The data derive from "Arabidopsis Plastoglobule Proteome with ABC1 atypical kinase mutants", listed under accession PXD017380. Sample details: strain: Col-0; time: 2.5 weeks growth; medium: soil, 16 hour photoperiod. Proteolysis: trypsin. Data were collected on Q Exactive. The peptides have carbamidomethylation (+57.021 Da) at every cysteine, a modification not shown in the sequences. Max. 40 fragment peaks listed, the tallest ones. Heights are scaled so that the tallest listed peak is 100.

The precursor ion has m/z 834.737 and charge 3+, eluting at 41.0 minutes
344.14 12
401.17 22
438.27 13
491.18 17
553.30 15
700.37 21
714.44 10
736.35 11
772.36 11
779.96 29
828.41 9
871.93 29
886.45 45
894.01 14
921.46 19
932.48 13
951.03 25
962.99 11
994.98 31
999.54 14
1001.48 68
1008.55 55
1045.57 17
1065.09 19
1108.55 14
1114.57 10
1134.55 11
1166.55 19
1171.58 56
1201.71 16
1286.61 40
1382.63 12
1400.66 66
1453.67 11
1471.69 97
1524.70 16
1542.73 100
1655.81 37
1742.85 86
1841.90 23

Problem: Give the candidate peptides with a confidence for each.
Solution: GIDDIM[+15.9949]VSLAANDGIDWFDYKK
ID confidence: 0.99
Competing matches: none

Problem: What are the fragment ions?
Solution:
y3 +YKK: 438.27
y4 +D: 553.30
y5 +F: 700.37
y6 +W: 886.45
y7 +D: 1001.48
y8 +I: 1114.57
y9 +G: 1171.58
y10 +D: 1286.61
y11 +N: 1400.66
y12 +A: 1471.69
y12(2+): 736.35
y13 +A: 1542.73
y14 +L: 1655.81
y14(2+): 828.41
y15 +S: 1742.85
y15(2+): 871.93
y16 +V: 1841.90
y16(2+): 921.46
y17(2+) +M[+15.9949]: 994.98
y20(2+) +DDI: 1166.55
b4: 401.17
y11-H2O: 1382.63
y12-H2O: 1453.67
y13-H2O: 1524.70
y20-CH4SO(2+): 1134.55
int. DDIM[+15.9949]: 491.18

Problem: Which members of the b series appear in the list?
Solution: b4.

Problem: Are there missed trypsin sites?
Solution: No cut occurred after K21, so the count is 1.